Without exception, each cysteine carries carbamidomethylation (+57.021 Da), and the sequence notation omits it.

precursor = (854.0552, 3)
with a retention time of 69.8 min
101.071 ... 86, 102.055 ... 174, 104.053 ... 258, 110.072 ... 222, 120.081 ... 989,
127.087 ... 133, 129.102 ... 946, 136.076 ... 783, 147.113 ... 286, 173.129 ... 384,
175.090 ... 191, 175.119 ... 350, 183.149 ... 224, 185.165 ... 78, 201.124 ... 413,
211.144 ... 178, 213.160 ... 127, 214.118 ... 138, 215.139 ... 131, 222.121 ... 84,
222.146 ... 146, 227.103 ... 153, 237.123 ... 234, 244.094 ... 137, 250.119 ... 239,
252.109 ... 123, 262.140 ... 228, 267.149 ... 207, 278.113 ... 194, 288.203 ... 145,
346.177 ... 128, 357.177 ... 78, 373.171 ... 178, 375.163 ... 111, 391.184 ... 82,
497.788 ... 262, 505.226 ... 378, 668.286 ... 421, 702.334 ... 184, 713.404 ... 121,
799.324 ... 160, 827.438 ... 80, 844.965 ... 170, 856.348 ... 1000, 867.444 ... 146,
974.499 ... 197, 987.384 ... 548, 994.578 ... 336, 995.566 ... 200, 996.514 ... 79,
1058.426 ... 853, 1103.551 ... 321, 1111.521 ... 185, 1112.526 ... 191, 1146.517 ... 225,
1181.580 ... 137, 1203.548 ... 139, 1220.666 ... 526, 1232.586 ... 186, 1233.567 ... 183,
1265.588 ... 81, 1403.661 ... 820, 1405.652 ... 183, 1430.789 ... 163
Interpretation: VTYLVHNFEEGGGVAMGMYNQ[+0.9840]DK
P(correct): 0.90
Alternative assignments: VTYLVHNFEEGGGVAMGMYN[+0.9840]QDK (0.05)
The fragments leave the site open.
PTMs: deamidation on Q21
Formula: C112H166N28O37S2
Share of listed intensity explained: 67%
Neutral mass: 2559.144 Da
Peak annotations, taking the likeliest candidate: 102.055 = immonium E, 104.053 = immonium M, 110.072 = immonium H, 120.081 = immonium F, 129.102 = y1-18, 136.076 = immonium Y, 147.113 = y1, 173.129 = a2, 185.165 = internal-LV-28, 201.124 = b2, 213.160 = internal-LV, 214.118 = internal-GGV, 244.094 = internal-NQ[+0.9840], 250.119 = internal-YN-28, 252.109 = internal-HN, 262.140 = y2, 278.113 = internal-YN, 346.177 = b3-18, 373.171 = y3-18, 391.184 = y3, 505.226 = y4, 668.286 = y5, 702.334 = b13(2+), 713.404 = b6, 799.324 = y6, 827.438 = b7, 856.348 = y7, 974.499 = b8, 987.384 = y8, 1058.426 = y9, 1103.551 = b9, 1232.586 = b10, 1403.661 = b13

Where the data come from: The specimen is from Homo sapiens. Conditions of this sample: material: liver tissue; method: LC-MS/MS, Q Exactive HF. Proteolysis: trypsin. Fragmentation | HCD.